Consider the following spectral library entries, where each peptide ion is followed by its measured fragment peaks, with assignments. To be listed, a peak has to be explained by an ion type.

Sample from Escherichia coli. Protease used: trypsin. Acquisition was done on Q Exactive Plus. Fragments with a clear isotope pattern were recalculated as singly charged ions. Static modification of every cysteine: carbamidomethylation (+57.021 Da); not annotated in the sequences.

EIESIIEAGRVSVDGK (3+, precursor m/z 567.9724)
* 1459.78:52 y14
* 1243.70:25 y12
* 1130.62:100 y11
* 1017.53:30 y10
* 721.38:18 y14-H2O^2
* 665.87:61 y13^2
* 441.20:8 b4-H2O
* 319.16:12 y3
* 243.13:10 b2
* 225.12:11 b2-H2O
* 215.14:99 a2
* 204.13:37 y2
* 187.11:8 y2-NH3
* 147.11:29 y1
* 129.10:68 y1-H2O
* 102.06:18 a1
Estimated confidence: confident

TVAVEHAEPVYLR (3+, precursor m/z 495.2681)
* 1283.67:100 y11
* 1113.56:4 y9
* 984.52:18 y8
* 847.47:9 y7
* 776.43:7 y6
* 691.87:3 y12^2
* 647.39:12 y5
* 633.33:2 y11-H2O^2
* 548.28:1 y9-H2O^2
* 437.21:2 int(AVEH)
* 267.11:1 int(EH)
* 201.12:11 b2
* 201.09:1 int(AE)
* 175.12:2 y1
* 173.13:56 a2
* 173.09:4 int(AE-CO)
* 171.11:5 int(VA)
* 143.12:2 int(VA-CO)
* 110.07:2 immonium H
* 102.05:1 immonium E
Estimated confidence: confident